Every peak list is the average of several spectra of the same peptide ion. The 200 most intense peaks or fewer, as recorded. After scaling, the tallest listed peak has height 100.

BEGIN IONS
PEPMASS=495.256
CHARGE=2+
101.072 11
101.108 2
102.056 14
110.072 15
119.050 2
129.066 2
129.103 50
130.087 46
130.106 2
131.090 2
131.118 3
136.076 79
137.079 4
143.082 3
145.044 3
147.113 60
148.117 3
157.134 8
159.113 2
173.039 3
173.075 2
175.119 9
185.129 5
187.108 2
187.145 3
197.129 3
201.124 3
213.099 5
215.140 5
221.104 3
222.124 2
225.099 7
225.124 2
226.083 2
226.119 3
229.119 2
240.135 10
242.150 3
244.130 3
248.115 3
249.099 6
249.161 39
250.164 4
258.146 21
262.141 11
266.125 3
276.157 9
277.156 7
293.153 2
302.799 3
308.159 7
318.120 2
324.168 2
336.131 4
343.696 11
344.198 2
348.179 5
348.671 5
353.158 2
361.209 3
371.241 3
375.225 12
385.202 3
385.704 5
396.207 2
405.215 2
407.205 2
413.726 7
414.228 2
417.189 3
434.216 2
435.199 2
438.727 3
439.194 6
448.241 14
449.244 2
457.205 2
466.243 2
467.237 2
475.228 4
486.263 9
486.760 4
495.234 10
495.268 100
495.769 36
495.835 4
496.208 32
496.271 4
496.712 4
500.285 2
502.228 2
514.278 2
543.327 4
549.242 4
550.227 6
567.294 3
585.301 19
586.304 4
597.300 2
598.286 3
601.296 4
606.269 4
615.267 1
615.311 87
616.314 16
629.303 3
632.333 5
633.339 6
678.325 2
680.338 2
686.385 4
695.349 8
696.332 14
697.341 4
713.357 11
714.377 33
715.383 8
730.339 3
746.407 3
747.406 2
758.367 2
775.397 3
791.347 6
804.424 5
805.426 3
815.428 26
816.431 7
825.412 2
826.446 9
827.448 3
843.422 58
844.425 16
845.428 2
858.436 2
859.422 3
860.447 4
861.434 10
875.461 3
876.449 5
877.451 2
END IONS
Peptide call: YLQHSVDK
Conf.: near certain, 99%
Other candidates: nothing close
Molecular formula: C44H68N12O14; Monoisotopic mass: 988.4978 Da; Protein: Probable protein kinase UbiB (ubiB, P0A6A0); Taxon: Escherichia coli
Peak annotations: y(1) = 147.113; y(2) = 262.141; y(3) = 361.209; y(4) = 448.241; y(5) = 585.301; y(5)^2 = 293.153; y(6) = 713.357; y(7) = 826.446; y(7)^2 = 413.726; b(2) = 277.156; b(3) = 405.215; b(5) = 629.303; y(1)-H2O = 129.103; y(1)-NH3 = 130.087; y(2)-H2O = 244.130; y(5)-H2O = 567.294; y(6)-H2O = 695.349; y(6)-NH3 = 696.332; y(6)-H2O^2 = 348.179; y(6)-NH3^2 = 348.671; a(2) = 249.161; internal SV-CO = 159.113; internal SV = 187.108; internal HS = 225.099; internal LQ = 242.150; internal QH = 266.125; internal HSV = 324.168; internal QHS = 353.158; internal HSVD = 439.194; internal LQHS = 466.243; immonium Q = 101.072; immonium K = 101.108; immonium H = 110.072; immonium Y = 136.076; y(1)-H2O iso1 = 130.106; y(1)-NH3 iso1 = 131.090; immonium Y iso1 = 137.079; y(1) iso1 = 148.117; a(2) iso1 = 250.164; y(7)^2 iso1 = 414.228; y(4) iso1 = 449.244; y(5) iso1 = 586.304; y(6)-NH3 iso1 = 697.341; y(7) iso1 = 827.448

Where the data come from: The sample was obtained from Escherichia coli. Ion dissociation was performed by HCD.